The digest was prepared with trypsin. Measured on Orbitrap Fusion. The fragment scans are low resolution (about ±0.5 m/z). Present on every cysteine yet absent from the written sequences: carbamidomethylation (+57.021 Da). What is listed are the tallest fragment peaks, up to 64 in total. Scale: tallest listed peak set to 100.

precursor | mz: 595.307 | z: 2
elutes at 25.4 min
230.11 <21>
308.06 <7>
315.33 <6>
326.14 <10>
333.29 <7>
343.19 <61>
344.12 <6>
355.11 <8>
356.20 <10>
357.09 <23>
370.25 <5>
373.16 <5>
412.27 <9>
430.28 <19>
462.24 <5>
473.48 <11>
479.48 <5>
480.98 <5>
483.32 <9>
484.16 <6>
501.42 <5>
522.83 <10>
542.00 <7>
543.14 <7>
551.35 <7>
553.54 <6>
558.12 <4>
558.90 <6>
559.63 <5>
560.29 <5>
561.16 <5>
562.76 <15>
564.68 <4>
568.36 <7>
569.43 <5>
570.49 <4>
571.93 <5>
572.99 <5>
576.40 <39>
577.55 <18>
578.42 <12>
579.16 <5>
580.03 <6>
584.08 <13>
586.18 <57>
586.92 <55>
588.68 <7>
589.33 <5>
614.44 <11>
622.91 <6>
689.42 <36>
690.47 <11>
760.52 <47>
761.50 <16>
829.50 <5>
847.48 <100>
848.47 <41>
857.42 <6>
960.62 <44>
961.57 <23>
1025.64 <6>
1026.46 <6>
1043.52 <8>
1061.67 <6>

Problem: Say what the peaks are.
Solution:
| m/z | ion |
|---|---|
| 333.29 | y3 |
| 462.24 | y4 |
| 576.40 | y5 |
| 689.42 | y6 |
| 760.52 | y7 |
| 847.48 | y8 |
| 960.62 | y9 |
| 480.98 | y9^2 |
| 230.11 | b2 |
| 343.19 | b3 |
| 430.28 | b4 |
| 501.42 | b5 |
| 614.44 | b6 |
| 857.42 | b8 |
| 1043.52 | b10 |
| 326.14 | b3-NH3 |
| 412.27 | b4-H2O |
| 483.32 | b5-H2O |
| 1025.64 | b10-H2O |
| 586.18 | precursor-H2O^2 |
| 577.55 | y5 iso1 |
| 690.47 | y6 iso1 |
| 761.50 | y7 iso1 |
| 848.47 | y8 iso1 |
| 961.57 | y9 iso1 |

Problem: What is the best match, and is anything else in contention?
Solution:
#1 NDLSALNESVK | almost certain, 99%

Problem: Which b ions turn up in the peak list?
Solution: b2, b3, b4, b5, b6, b8 and b10.

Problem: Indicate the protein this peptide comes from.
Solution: Lipoprotein (B2M23_08570, A0AAC9W2D7), residues 129 to 139 (not unique: other genes encoding it, 2).